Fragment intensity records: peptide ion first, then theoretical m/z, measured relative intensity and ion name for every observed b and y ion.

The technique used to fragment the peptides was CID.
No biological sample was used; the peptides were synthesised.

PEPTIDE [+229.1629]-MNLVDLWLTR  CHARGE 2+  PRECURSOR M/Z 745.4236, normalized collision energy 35
361.2107 (rel. int. 6.0) (b1+)
389.2507 (rel. int. 1.0) (y3+)
475.2536 (rel. int. 9.0) (b2+)
575.3300 (rel. int. 3.0) (y4+)
588.3377 (rel. int. 10.0) (b3+)
687.4061 (rel. int. 13.0) (b4+)
688.4141 (rel. int. 100.0) (y5+)
802.4330 (rel. int. 91.0) (b5+)
803.4410 (rel. int. 33.0) (y6+)
902.5094 (rel. int. 7.0) (y7+)
915.5171 (rel. int. 21.0) (b6+)
1015.5935 (rel. int. 5.0) (y8+)
1101.5964 (rel. int. 10.0) (b7+)
1129.6365 (rel. int. 13.0) (y9+)
1214.6805 (rel. int. 5.0) (b8+)
1315.7281 (rel. int. 3.0) (b9+)

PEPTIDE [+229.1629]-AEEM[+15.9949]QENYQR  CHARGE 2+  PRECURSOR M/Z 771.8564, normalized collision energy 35
301.2073 (rel. int. 17.4) (b1+)
303.1775 (rel. int. 4.7) (y2+)
355.1668 (rel. int. 1.2) (y5++)
430.2499 (rel. int. 59.3) (b2+)
466.2408 (rel. int. 11.6) (y3+)
559.2925 (rel. int. 72.1) (b3+)
580.2838 (rel. int. 100.0) (y4+)
621.7564 (rel. int. 2.3) (y9++)
706.3279 (rel. int. 12.8) (b4+)
709.3264 (rel. int. 15.1) (y5+)
834.3865 (rel. int. 12.8) (b5+)
837.3849 (rel. int. 17.4) (y6+)
963.4291 (rel. int. 46.5) (b6+)
984.4203 (rel. int. 23.3) (y7+)
1077.4720 (rel. int. 17.4) (b7+)
1113.4629 (rel. int. 26.7) (y8+)
1240.5353 (rel. int. 11.6) (b8+)
1242.5055 (rel. int. 14.0) (y9+)
1368.5939 (rel. int. 18.6) (b9+)

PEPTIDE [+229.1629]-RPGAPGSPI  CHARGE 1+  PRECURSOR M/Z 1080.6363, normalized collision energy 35
386.2713 (rel. int. 71.0) (b1+)
470.2609 (rel. int. 42.0) (y5+)
483.3241 (rel. int. 2.0) (b2+)
540.3455 (rel. int. 15.0) (b3+)
541.2980 (rel. int. 12.0) (y6+)
611.3827 (rel. int. 40.0) (b4+)
695.3723 (rel. int. 100.0) (y8+)
708.4354 (rel. int. 4.0) (b5+)
765.4569 (rel. int. 32.0) (b6+)
852.4889 (rel. int. 58.0) (b7+)
949.5417 (rel. int. 61.0) (b8+)

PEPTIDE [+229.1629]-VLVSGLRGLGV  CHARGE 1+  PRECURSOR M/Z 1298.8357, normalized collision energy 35
442.3227 (rel. int. 36.0) (b2+)
501.3144 (rel. int. 4.0) (y5+)
541.3911 (rel. int. 57.0) (b3+)
614.3984 (rel. int. 4.0) (y6+)
628.4232 (rel. int. 35.0) (b4+)
671.4199 (rel. int. 14.0) (y7+)
685.4446 (rel. int. 43.0) (b5+)
758.4519 (rel. int. 13.0) (y8+)
798.5287 (rel. int. 60.0) (b6+)
857.5203 (rel. int. 11.0) (y9+)
954.6298 (rel. int. 100.0) (b7+)
970.6044 (rel. int. 12.0) (y10+)
1011.6512 (rel. int. 12.0) (b8+)
1124.7354 (rel. int. 29.0) (b9+)
1181.7567 (rel. int. 42.0) (b10+)

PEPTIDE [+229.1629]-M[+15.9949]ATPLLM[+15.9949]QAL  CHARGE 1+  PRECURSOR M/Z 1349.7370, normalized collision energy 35
448.2427 (rel. int. 6.5) (b2+)
478.2330 (rel. int. 3.2) (y4+)
549.2904 (rel. int. 45.2) (b3+)
591.3171 (rel. int. 3.2) (y5+)
759.4272 (rel. int. 53.2) (b5+)
801.4539 (rel. int. 77.4) (y7+)
872.5113 (rel. int. 90.3) (b6+)
902.5016 (rel. int. 16.1) (y8+)
973.5387 (rel. int. 8.1) (y9+)
1019.5467 (rel. int. 67.7) (b7+)
1147.6052 (rel. int. 62.9) (b8+)
1218.6423 (rel. int. 100.0) (b9+)

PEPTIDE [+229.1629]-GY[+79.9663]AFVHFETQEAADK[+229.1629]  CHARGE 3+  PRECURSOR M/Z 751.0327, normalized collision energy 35
287.1917 (rel. int. 3.0) (b1+)
376.2757 (rel. int. 100.0) (y1+)
445.7427 (rel. int. 1.0) (y6++)
491.3027 (rel. int. 21.0) (y2+)
492.7307 (rel. int. 34.0) (b6++)
496.2665 (rel. int. 3.0) (y7++)
530.2213 (rel. int. 4.0) (b2+)
560.7878 (rel. int. 2.0) (y8++)
562.3398 (rel. int. 32.0) (y3+)
566.2650 (rel. int. 16.0) (b7++)
601.2584 (rel. int. 5.0) (b3+)
630.7863 (rel. int. 29.0) (b8++)
633.3769 (rel. int. 37.0) (y4+)
634.3220 (rel. int. 17.0) (y9++)
681.3101 (rel. int. 10.0) (b9++)
702.8515 (rel. int. 39.0) (y10++)
745.3394 (rel. int. 6.0) (b10++)
762.4195 (rel. int. 17.0) (y5+)
809.8607 (rel. int. 55.0) (b11++)
825.9199 (rel. int. 9.0) (y12++)
845.3792 (rel. int. 39.0) (b12++)
847.3953 (rel. int. 32.0) (b5+)
861.4385 (rel. int. 2.0) (y13++)
880.8978 (rel. int. 24.0) (b13++)
890.4781 (rel. int. 13.0) (y6+)
938.4113 (rel. int. 35.0) (b14++)
982.9532 (rel. int. 2.0) (y14++)
984.4542 (rel. int. 16.0) (b6+)
991.5258 (rel. int. 18.0) (y7+)
1120.5684 (rel. int. 10.0) (y8+)
1131.5226 (rel. int. 4.0) (b7+)
1260.5652 (rel. int. 2.0) (b8+)
1267.6367 (rel. int. 9.0) (y9+)

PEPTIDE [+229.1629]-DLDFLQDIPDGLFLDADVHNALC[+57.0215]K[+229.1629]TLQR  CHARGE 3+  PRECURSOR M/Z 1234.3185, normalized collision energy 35
345.1971 (rel. int. 2.0) (b1+)
416.2616 (rel. int. 1.0) (y3+)
458.2812 (rel. int. 3.0) (b2+)
517.3093 (rel. int. 3.0) (y4+)
573.3082 (rel. int. 38.0) (b3+)
574.3446 (rel. int. 6.0) (y7++)
609.8632 (rel. int. 3.0) (y8++)
666.8846 (rel. int. 4.0) (y9++)
720.3766 (rel. int. 15.0) (b4+)
735.4141 (rel. int. 12.0) (y10++)
784.9482 (rel. int. 60.0) (y11++)
833.4606 (rel. int. 22.0) (b5+)
842.4617 (rel. int. 4.0) (y12++)
874.5671 (rel. int. 6.0) (y5+)
877.9803 (rel. int. 43.0) (y13++)
935.4938 (rel. int. 8.0) (y14++)
961.5192 (rel. int. 15.0) (b6+)
992.0358 (rel. int. 8.0) (y15++)
1034.5978 (rel. int. 12.0) (y6+)
1065.5699 (rel. int. 12.0) (y16++)
1076.5461 (rel. int. 100.0) (b7+)
1122.1121 (rel. int. 3.0) (y17++)
1147.6819 (rel. int. 9.0) (y7+)
1150.6228 (rel. int. 80.0) (y18++)
1185.0968 (rel. int. 7.0) (b19++)
1189.6302 (rel. int. 60.0) (b8+)
1208.1362 (rel. int. 7.0) (y19++)
1218.7190 (rel. int. 9.0) (y8+)
1242.1183 (rel. int. 2.0) (b20++)

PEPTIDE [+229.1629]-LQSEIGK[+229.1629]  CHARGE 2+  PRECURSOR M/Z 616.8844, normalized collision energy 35
343.2543 (rel. int. 77.0) (b1+)
376.2757 (rel. int. 53.0) (y1+)
433.2972 (rel. int. 96.0) (y2+)
471.3128 (rel. int. 69.0) (b2+)
546.3813 (rel. int. 100.0) (y3+)
558.3448 (rel. int. 34.0) (b3+)
675.4238 (rel. int. 40.0) (y4+)
687.3875 (rel. int. 89.0) (b4+)
762.4559 (rel. int. 84.0) (y5+)
800.4716 (rel. int. 67.0) (b5+)
857.4930 (rel. int. 23.0) (b6+)
890.5145 (rel. int. 84.0) (y6+)

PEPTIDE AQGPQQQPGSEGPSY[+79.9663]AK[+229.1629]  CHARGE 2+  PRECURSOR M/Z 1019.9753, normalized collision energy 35
354.1772 (rel. int. 2.0) (b4+)
376.2757 (rel. int. 6.0) (y1+)
447.3128 (rel. int. 7.0) (y2+)
482.2358 (rel. int. 4.0) (b5+)
610.2944 (rel. int. 9.0) (b6+)
651.3024 (rel. int. 1.0) (y10++)
690.3425 (rel. int. 3.0) (y3+)
715.3317 (rel. int. 1.0) (y11++)
738.3529 (rel. int. 35.0) (b7+)
777.3745 (rel. int. 1.0) (y4+)
779.3610 (rel. int. 3.0) (y12++)
835.4057 (rel. int. 4.0) (b8+)
843.3903 (rel. int. 1.0) (y13++)
874.4273 (rel. int. 12.0) (y5+)
892.4272 (rel. int. 19.0) (b9+)
920.4274 (rel. int. 62.0) (y15++)
931.4488 (rel. int. 36.0) (y6+)
979.4592 (rel. int. 29.0) (b10+)
984.4567 (rel. int. 8.0) (y16++)
1060.4913 (rel. int. 2.0) (y7+)
1108.5018 (rel. int. 17.0) (b11+)
1147.5234 (rel. int. 9.0) (y8+)
1165.5232 (rel. int. 3.0) (b12+)
1204.5448 (rel. int. 14.0) (y9+)
1301.5977 (rel. int. 100.0) (y10+)
1429.6562 (rel. int. 2.0) (y11+)
1592.6377 (rel. int. 3.0) (b15+)
1663.6748 (rel. int. 3.0) (b16+)

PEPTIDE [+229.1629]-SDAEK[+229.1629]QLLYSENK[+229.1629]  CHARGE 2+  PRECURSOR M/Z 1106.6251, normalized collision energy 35
376.2757 (rel. int. 6.0) (y1+)
432.2292 (rel. int. 15.0) (b2+)
490.3187 (rel. int. 11.0) (y2+)
503.2663 (rel. int. 2.0) (b3+)
559.3163 (rel. int. 2.0) (b6++)
615.8583 (rel. int. 2.0) (b7++)
619.3613 (rel. int. 5.0) (y3+)
632.3089 (rel. int. 9.0) (b4+)
672.4004 (rel. int. 4.0) (b8++)
706.3933 (rel. int. 29.0) (y4+)
753.9321 (rel. int. 3.0) (b9++)
790.9742 (rel. int. 21.0) (y9++)
797.4481 (rel. int. 1.0) (b10++)
855.4955 (rel. int. 3.0) (y10++)
861.9694 (rel. int. 5.0) (b11++)
869.4566 (rel. int. 31.0) (y5+)
891.0141 (rel. int. 100.0) (y11++)
918.9908 (rel. int. 6.0) (b12++)
948.5276 (rel. int. 5.0) (y12++)
982.5406 (rel. int. 24.0) (y6+)
989.5668 (rel. int. 12.0) (b5+)
1095.6248 (rel. int. 7.0) (y7+)
1117.6254 (rel. int. 12.0) (b6+)
1223.6833 (rel. int. 13.0) (y8+)
1230.7095 (rel. int. 24.0) (b7+)
1343.7935 (rel. int. 32.0) (b8+)
1506.8568 (rel. int. 21.0) (b9+)
1580.9412 (rel. int. 11.0) (y9+)
1593.8888 (rel. int. 4.0) (b10+)
1709.9838 (rel. int. 2.0) (y10+)
1722.9314 (rel. int. 13.0) (b11+)
1781.0209 (rel. int. 13.0) (y11+)
1836.9744 (rel. int. 10.0) (b12+)
1896.0479 (rel. int. 1.0) (y12+)

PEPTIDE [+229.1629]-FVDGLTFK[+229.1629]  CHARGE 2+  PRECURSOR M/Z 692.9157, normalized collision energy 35
376.2757 (rel. int. 13.0) (y1+)
377.2386 (rel. int. 23.0) (b1+)
476.3070 (rel. int. 13.0) (b2+)
523.3442 (rel. int. 14.0) (y2+)
591.3340 (rel. int. 100.0) (b3+)
624.3918 (rel. int. 20.0) (y3+)
648.3555 (rel. int. 8.0) (b4+)
737.4759 (rel. int. 4.0) (y4+)
761.4395 (rel. int. 11.0) (b5+)
794.4974 (rel. int. 95.0) (y5+)
862.4872 (rel. int. 7.0) (b6+)
909.5243 (rel. int. 21.0) (y6+)
1008.5927 (rel. int. 17.0) (y7+)
1009.5556 (rel. int. 12.0) (b7+)

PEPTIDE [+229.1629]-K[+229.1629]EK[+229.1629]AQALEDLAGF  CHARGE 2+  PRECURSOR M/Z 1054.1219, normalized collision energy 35
587.4281 (rel. int. 2.0) (b1+)
672.4343 (rel. int. 6.0) (b6++)
716.4707 (rel. int. 3.0) (b2+)
728.9764 (rel. int. 9.0) (b7++)
793.4977 (rel. int. 11.0) (b8++)
851.0111 (rel. int. 100.0) (b9++)
907.5532 (rel. int. 29.0) (b10++)
943.0717 (rel. int. 38.0) (b11++)
971.5825 (rel. int. 11.0) (b12++)
1073.7286 (rel. int. 1.0) (b3+)
1144.7657 (rel. int. 1.0) (b4+)
1272.8243 (rel. int. 1.0) (b5+)
1343.8615 (rel. int. 1.0) (b6+)
1391.7732 (rel. int. 1.0) (y11+)

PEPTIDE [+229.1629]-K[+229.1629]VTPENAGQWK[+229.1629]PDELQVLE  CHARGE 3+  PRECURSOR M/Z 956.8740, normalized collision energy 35
394.2757 (rel. int. 2.8) (b3++)
507.3234 (rel. int. 5.6) (b5++)
564.3448 (rel. int. 5.6) (b6++)
587.4281 (rel. int. 2.8) (b1+)
599.8635 (rel. int. 2.8) (b7++)
628.3741 (rel. int. 5.6) (b8++)
686.4965 (rel. int. 2.8) (b2+)
692.4034 (rel. int. 27.8) (b9++)
785.4431 (rel. int. 13.9) (b10++)
787.5442 (rel. int. 5.6) (b3+)
942.4778 (rel. int. 11.1) (y8+)
964.0721 (rel. int. 100.0) (b11++)
1013.6395 (rel. int. 2.8) (b5+)
1041.5389 (rel. int. 2.8) (y16++)
1070.1119 (rel. int. 25.0) (b13++)
1127.6825 (rel. int. 2.8) (b6+)
1134.6332 (rel. int. 19.4) (b14++)
1191.1753 (rel. int. 33.3) (b15++)
1198.7196 (rel. int. 5.6) (b7+)
1255.7411 (rel. int. 50.0) (b8+)
1299.7357 (rel. int. 5.6) (y9+)
1304.7388 (rel. int. 25.0) (b17++)
1383.7997 (rel. int. 2.8) (b9+)
1485.8151 (rel. int. 2.8) (y10+)
1569.8789 (rel. int. 2.8) (b10+)

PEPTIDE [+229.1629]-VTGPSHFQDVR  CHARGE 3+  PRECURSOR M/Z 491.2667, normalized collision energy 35
175.1190 (rel. int. 1.0) (y1+)
274.1874 (rel. int. 36.0) (y2+)
401.2037 (rel. int. 1.0) (y6++)
404.7294 (rel. int. 6.0) (b6++)
478.2636 (rel. int. 4.0) (b7++)
517.2729 (rel. int. 2.0) (y4+)
542.2928 (rel. int. 2.0) (b8++)
599.8063 (rel. int. 100.0) (b9++)
664.3413 (rel. int. 4.0) (y5+)
671.3926 (rel. int. 2.0) (b5+)